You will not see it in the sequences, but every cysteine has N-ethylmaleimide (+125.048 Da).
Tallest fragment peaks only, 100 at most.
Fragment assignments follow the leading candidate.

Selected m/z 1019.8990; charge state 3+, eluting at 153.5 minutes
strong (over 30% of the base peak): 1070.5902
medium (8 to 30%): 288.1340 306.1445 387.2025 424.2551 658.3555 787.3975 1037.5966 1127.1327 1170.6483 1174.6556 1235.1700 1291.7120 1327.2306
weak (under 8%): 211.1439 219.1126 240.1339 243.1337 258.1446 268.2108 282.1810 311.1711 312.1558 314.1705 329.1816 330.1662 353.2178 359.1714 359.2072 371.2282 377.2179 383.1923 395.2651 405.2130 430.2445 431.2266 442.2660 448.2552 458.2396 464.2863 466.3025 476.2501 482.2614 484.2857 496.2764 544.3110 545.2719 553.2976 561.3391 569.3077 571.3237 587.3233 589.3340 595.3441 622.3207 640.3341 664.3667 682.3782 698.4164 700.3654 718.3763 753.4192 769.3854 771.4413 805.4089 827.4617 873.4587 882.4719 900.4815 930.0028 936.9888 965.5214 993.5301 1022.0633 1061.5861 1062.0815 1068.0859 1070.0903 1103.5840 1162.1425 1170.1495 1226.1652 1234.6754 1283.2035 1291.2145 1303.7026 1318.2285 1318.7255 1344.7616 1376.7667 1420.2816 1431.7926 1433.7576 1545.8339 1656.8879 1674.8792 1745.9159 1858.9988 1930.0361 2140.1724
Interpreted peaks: y2 +LK[Label:13C(6)15N(2)] 268.2108, y4 +SE 484.2857, y6 +TL 698.4164, y7 +E 827.4617, y9 +PI 1037.5966, y10 +H 1174.6556, y12 +GL 1344.7616, y13 +S 1431.7926, y14 +N 1545.8339, y15 +E 1674.8792, y16 +A 1745.9159, y16^2 873.4587, y17 +L 1858.9988, y17^2 930.0028, y18 +A 1930.0361, y18^2 965.5214, y19^2 +L 1022.0633, y20 +P 2140.1724, y20^2 1070.5902, y21^2 +I 1127.1327, y22^2 +S 1170.6483, y23^2 +E 1235.1700, y24^2 +L 1291.7120, y25^2 +A 1327.2306, y26^2 +V 1376.7667, y27^2 +S 1420.2816, b2 +AF 219.1126, b3 +S 306.1445, b4 +V 405.2130, b5 +A 476.2501, b6 +L 589.3340, b7 +E 718.3763, b8 +S 805.4089, y12-17^2 664.3667, y20-18^2 1061.5861, y20-17^2 1062.0815, y22-17^2 1162.1425, y23-18^2 1226.1652, y24-17^2 1283.2035, y25-18^2 1318.2285, y25-17^2 1318.7255, b3-18 288.1340, b4-18 387.2025, b5-18 458.2396, b6-18 571.3237, b7-18 700.3654, b8-18 787.3975, b9-18 900.4815, a4 377.2179, a5 448.2552, a6 561.3391, int. IP 211.1439, int. SVA-18 240.1339, int. LE 243.1337, int. SVA 258.1446, int. PLA 282.1810, int. LES-18 312.1558, int. ALE 314.1705, int. LES 330.1662, int. SVAL 371.2282, int. IPLA 395.2651, int. PLALA 466.3025, int. PLALAE 595.3441
Best candidate: AFSVALESIPLALAENSGLHPIETLSELK[Label:13C(6)15N(2)] - high, 99%
Precursor mass error: +7.4 ppm | Intensity explained: 81% | Bonds covered: 22 of 28 | Precursor neutral mass: 3056.675 Da | Stretches of unproven order: A1-F2, G18-L19, P21-I22, T24-L25, S26-E27, L28-K29

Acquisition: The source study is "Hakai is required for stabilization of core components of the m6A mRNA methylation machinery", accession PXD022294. The biological source of the sample is Drosophila melanogaster. Sample details: strain: S2R+; material: cells; silac mix: Hakai knockdown (heavy) vs lacZ control knockdown (light), forward. The sample was digested using trypsin. MS/MS on Q Exactive Plus, fragmentation by HCD.